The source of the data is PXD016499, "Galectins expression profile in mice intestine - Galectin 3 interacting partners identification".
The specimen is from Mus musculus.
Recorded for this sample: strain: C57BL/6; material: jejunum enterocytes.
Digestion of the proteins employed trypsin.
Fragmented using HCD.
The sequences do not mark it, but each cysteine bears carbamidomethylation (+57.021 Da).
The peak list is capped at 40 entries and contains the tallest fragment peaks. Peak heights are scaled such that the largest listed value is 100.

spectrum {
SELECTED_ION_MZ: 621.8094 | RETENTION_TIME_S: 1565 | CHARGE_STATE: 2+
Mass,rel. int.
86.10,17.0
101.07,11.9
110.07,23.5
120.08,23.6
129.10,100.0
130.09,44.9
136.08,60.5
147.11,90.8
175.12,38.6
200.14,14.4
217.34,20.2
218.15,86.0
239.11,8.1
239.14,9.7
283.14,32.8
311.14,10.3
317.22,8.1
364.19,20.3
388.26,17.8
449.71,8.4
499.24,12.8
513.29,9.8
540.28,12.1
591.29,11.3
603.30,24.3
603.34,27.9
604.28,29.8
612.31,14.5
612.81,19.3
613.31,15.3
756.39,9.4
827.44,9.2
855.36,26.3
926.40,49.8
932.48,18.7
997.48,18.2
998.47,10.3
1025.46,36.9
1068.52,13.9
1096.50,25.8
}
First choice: YFSERGDAVAK, 0.99
PTMs: none | Mass error: +0.2 ppm | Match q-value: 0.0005 | Neutral mass: 1241.604 Da | Stretches of unproven order: S3-D7
Annotated peaks:
120.08	immonium F
129.10	y1-H2O
130.09	y1-NH3
136.08	immonium Y
147.11	y1
200.14	y2-H2O
218.15	y2
283.14	a2
311.14	b2
317.22	y3
388.26	y4
540.28	y10++
827.44	y8-H2O
855.36	b7
926.40	b8
932.48	y9
997.48	a9
1025.46	b9
1096.50	b10